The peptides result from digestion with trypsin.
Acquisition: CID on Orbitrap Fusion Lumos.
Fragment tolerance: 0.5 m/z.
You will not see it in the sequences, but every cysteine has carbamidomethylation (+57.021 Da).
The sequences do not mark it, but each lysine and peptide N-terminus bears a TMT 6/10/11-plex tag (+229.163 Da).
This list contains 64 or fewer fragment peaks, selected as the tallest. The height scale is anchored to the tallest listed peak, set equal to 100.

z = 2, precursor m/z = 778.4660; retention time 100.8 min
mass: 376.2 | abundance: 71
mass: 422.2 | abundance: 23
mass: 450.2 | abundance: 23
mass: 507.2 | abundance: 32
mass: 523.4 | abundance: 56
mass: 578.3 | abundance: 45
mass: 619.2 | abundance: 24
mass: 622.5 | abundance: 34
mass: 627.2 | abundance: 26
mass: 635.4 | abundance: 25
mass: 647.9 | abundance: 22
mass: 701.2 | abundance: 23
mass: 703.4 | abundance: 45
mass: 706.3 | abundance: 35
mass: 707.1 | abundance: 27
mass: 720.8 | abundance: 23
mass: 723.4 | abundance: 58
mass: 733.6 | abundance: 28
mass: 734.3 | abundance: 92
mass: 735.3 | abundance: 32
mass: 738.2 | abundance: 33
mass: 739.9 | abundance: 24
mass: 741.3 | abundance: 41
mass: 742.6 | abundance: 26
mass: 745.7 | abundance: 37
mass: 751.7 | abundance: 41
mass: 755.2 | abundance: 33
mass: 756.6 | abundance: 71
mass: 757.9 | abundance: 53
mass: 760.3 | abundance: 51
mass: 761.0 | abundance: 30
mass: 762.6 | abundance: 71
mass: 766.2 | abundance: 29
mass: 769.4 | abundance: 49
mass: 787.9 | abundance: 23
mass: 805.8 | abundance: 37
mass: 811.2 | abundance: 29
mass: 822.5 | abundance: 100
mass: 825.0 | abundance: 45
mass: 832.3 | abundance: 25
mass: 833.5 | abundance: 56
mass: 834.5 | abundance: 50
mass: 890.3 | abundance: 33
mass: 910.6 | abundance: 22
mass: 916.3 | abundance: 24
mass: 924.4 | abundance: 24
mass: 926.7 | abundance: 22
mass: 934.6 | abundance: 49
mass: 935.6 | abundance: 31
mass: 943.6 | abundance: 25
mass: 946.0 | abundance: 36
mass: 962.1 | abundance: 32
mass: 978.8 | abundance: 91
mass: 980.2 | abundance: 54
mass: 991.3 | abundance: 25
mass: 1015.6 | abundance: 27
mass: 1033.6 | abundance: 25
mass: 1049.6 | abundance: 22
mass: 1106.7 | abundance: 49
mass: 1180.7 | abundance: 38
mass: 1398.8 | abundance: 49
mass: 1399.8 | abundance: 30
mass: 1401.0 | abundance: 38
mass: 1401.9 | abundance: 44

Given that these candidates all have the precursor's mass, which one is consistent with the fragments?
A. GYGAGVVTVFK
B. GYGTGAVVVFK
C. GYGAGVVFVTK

A, GYGAGVVTVFK.

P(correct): 99%
Peak labels: 376.2 (y(1)+), 422.2 (a(2)+), 450.2 (b(2)+), 507.2 (b(3)+), 523.4 (y(2)+), 578.3 (b(4)+), 622.5 (y(3)+), 635.4 (b(5)+ or y(10)++), 723.4 (y(4)+), 734.3 (b(6)+), 735.3 (b(6)+ isotope), 769.4 (prec-H2O++), 822.5 (y(5)+), 833.5 (b(7)+), 934.6 (b(8)+), 935.6 (b(8)+ isotope), 978.8 (y(7)+), 1015.6 (b(9)-H2O+), 1033.6 (b(9)+), 1049.6 (y(8)+), 1106.7 (y(9)+), 1180.7 (b(10)+)